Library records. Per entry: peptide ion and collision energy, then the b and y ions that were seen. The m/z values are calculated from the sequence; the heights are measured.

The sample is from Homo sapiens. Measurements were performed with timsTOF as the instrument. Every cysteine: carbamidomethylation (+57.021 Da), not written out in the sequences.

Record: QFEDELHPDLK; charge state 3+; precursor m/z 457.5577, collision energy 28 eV
260.20 47 <y(2)>
276.13 20 <b(2)>
375.22 100 <y(3)>
472.28 41 <y(4)>
609.34 38 <y(5)>
649.25 74 <b(5)>
722.42 45 <y(6)>

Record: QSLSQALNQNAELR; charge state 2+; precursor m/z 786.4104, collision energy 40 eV
417.25 72 <y(3)>
488.28 60 <y(4)>
602.33 74 <y(5)>
728.39 68 <b(7)>
730.38 93 <y(6)>
844.43 100 <y(7)>
957.51 23 <y(8)>
970.50 37 <b(9)>
1028.55 38 <y(9)>
1156.61 27 <y(10)>

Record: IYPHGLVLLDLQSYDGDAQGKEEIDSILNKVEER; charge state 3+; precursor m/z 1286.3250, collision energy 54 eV
511.27 28 <b(4)>
681.37 100 <b(6)>
780.44 91 <b(7)>
893.52 49 <b(8)>
1006.61 49 <b(9)>
1065.54 32 <y(19)++>